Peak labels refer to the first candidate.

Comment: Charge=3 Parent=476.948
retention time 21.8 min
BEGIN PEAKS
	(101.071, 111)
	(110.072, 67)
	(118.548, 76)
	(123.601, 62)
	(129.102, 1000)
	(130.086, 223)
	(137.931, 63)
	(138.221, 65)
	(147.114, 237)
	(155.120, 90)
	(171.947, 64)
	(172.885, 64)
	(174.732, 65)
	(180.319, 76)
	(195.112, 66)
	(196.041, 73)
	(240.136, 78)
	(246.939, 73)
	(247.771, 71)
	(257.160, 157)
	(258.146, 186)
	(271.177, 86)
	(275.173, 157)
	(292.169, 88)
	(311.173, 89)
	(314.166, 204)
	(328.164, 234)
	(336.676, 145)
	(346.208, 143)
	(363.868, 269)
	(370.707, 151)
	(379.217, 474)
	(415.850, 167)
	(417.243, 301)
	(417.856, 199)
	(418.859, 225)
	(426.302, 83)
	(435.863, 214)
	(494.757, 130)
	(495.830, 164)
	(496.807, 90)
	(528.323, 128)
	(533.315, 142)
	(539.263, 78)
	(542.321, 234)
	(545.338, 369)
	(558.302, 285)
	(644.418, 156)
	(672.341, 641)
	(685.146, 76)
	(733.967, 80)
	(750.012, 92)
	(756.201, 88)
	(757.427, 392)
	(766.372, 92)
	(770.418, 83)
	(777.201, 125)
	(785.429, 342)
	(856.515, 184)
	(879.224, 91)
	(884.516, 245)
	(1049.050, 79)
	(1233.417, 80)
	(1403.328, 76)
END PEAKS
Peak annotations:
147.114: y1
275.173: y2
346.208: y3
417.243: y4
545.338: y5
644.418: y6
558.302: b5
672.341: b6
336.676: b6++
785.429: b7
542.321: b10++
129.102: y1-H2O
130.086: y1-NH3
257.160: y2-H2O
258.146: y2-NH3
528.323: y5-NH3
328.164: b6-NH3++
533.315: b10-H2O++
271.177: int(KAA)
101.071: imm Q
ID: KRASDNLVKAAQK (confident)
PTMs: none
Molecular formula: C60H109N21O19
Monoisotopic mass: 1427.8209 Da
Backbone bonds with an ion: 8 of 12

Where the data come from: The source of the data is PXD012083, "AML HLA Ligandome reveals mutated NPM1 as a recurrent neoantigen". Sample species: Homo sapiens. Conditions of this sample: material: peripheral blood mononuclear cells; clinical group: acute myeloid leukemia; extract: HLA-bound peptides (immunoprecipitation). The peptides under study were measured in the absence of a protease digestion step. MS/MS fragmentation: HCD.